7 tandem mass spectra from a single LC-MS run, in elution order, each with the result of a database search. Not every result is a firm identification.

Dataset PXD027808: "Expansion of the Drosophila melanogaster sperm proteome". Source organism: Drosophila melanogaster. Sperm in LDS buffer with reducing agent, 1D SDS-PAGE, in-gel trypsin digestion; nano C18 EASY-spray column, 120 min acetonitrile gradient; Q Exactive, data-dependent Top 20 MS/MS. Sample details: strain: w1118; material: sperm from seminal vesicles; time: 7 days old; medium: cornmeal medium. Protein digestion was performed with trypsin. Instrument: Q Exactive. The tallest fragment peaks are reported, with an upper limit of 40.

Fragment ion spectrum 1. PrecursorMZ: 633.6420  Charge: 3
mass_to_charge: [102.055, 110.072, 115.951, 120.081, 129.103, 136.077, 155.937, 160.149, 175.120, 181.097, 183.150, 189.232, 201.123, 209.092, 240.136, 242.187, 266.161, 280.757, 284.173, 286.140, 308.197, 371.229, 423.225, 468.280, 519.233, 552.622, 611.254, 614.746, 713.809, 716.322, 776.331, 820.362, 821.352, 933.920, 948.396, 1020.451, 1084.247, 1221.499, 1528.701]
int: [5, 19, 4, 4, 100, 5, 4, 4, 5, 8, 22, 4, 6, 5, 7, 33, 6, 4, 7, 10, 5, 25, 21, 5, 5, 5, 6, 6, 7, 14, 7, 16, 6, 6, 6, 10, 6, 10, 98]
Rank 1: LKEPPIN(deam)SAENEEYHK (prob. 45%); LKEPPINSAEN(deam)EEYHK (prob. 40%); none of these (prob. 15%)
Localization is not certain.
Explained peaks (best match):
y1-H2O+ 129.10
y13+ 1528.70
b2+ 242.19
b3+ 371.23
internal PPIN(deam) 423.23
Imm-H 110.07
y14-H2O++ 820.36
y12++ 716.32
y10+ 1221.50
y2+ 284.17
y10++ 611.25
y7+ 948.40
y2-H2O+ 266.16
Imm-Y 136.08
internal PPI 308.20
b4+ 468.28
Imm-E 102.06

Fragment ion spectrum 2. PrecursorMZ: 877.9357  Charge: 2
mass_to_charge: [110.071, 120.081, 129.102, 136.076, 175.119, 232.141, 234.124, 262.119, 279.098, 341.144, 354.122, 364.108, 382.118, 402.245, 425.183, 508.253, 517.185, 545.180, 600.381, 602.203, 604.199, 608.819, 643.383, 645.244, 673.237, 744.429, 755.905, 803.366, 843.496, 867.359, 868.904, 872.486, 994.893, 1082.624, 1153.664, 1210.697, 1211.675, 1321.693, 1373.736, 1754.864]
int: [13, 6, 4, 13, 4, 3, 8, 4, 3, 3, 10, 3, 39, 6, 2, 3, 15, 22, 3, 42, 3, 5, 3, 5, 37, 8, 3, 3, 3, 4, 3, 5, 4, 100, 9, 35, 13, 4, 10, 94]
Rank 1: C(pyrocam)THYGAPLQTGALGLGR (prob. 75%); none of these (prob. 25%)
Explained peaks:
y11+ 1082.62
precursor+ 1754.86
b5+ 602.20
b3+ 382.12
b6+ 673.24
y13+ 1210.70
b4+ 545.18
a4+ 517.19
Imm-H 110.07
Imm-Y 136.08
a3+ 354.12
y14+ 1373.74
y12+ 1153.66
y8+ 744.43
y4+ 402.25
a6+ 645.24
y9+ 872.49
y1+ 175.12
y15++ 755.91
b3-H2O+ 364.11
y7+ 643.38
y2+ 232.14

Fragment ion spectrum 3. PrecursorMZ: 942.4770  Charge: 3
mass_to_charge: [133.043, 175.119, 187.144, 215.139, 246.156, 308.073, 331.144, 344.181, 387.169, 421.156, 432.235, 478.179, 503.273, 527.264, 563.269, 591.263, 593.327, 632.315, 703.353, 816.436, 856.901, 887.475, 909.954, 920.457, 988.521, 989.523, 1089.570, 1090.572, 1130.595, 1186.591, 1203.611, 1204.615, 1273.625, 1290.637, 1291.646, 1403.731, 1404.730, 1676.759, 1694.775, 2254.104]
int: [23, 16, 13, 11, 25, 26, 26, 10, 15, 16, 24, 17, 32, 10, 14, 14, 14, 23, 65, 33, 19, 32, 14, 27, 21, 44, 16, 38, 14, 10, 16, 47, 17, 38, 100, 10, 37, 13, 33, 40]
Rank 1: TIELNPGSAC(cam)PAPLIC(cam)PLPTEPPSHR at M+1 (prob. 85%); none of these (prob. 15%)
Explained peaks:
y11+ iso1 1291.65
y21+ 2254.10
y11+ 1290.64
y8+ 920.46
Imm-C(cam) 133.04
y1+ 175.12
y10+ 1130.60
a2+ 187.14
b2+ 215.14
b3+ 344.18

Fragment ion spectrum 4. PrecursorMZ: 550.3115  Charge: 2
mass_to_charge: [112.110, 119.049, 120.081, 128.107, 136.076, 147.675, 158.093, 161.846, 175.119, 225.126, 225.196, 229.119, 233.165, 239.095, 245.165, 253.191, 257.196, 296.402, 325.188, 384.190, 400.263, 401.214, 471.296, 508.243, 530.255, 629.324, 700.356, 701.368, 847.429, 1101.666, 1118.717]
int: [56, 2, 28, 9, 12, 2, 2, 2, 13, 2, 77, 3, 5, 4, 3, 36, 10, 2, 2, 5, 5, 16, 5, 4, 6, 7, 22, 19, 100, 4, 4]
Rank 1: (+26)-LLFAVEPER (prob. 85%); none of these (prob. 15%)
Explained peaks:
y7+ 847.43
a2+ 225.20
b2+ 253.19
Imm-F 120.08
y6+ 700.36
y3+ 401.21
y1+ 175.12
y5+ 629.32
y4+ 530.26
b3+ 400.26
y3-NH3+ 384.19
b4+ 471.30
internal VE 229.12
y1-NH3+ 158.09

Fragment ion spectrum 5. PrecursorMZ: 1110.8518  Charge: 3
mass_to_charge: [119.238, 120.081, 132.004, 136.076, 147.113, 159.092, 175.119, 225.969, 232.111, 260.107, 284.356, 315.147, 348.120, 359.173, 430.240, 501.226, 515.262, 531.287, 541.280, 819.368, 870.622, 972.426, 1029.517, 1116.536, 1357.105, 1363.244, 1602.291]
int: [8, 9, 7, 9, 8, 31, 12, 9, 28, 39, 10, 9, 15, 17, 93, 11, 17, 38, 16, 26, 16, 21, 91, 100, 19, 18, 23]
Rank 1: C(cam)VVSIGGVDDGSVIVFDM(ox)EAFSPIC(cam)QTPASR at M+1 (prob. 90%)
Explained peaks:
y10+ 1116.54
y4+ 430.24
y9+ 1029.52
b2+ 260.11
y5+ 531.29
a2+ 232.11
y7+ 819.37
y9++ 515.26
b3+ 359.17
b5-H2O+ 541.28
internal M(ox)EA 348.12
y1+ 175.12
Imm-F 120.08

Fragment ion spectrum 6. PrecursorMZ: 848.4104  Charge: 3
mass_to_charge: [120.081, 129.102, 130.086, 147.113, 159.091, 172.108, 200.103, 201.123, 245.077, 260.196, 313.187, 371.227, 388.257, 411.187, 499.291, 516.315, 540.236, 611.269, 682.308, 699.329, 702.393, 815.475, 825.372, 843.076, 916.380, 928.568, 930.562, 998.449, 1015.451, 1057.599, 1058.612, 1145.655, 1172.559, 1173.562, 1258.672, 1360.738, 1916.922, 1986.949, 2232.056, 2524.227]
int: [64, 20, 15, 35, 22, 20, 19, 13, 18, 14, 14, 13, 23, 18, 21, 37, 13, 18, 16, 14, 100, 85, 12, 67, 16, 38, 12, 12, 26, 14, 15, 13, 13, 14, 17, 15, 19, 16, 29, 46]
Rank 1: no confident match

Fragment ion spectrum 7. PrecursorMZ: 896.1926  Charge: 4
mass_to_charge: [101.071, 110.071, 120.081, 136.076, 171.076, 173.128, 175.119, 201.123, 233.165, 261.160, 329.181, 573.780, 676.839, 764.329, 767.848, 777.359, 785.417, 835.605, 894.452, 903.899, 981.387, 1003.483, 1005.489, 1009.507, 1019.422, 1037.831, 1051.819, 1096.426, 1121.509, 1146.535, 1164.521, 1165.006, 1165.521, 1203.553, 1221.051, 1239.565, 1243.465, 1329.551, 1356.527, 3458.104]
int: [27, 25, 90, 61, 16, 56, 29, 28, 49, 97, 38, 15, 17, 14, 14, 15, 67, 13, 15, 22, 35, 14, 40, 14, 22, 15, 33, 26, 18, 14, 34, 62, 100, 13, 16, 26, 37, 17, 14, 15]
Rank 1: SLQVLNVFHTYLVEESADNSWHDEVQYSLR at M+3 (prob. 40%); SLQVLNVFHTYLVEESADN(deam)SWHDEVQYSLR at M+2 (prob. 15%); none of these (prob. 45%)
A deamidated peptide is hard to tell from a heavier isotope of the unmodified one.
Explained peaks (best match):
Imm-F 120.08
Imm-Y 136.08
a2+ 173.13
b3+ 329.18
y1+ 175.12
b2+ 201.12
Imm-Q 101.07
Imm-H 110.07
y15++ 903.90
y7+ 894.45
y9++ 573.78
y9+ 1146.54
y8+ 1009.51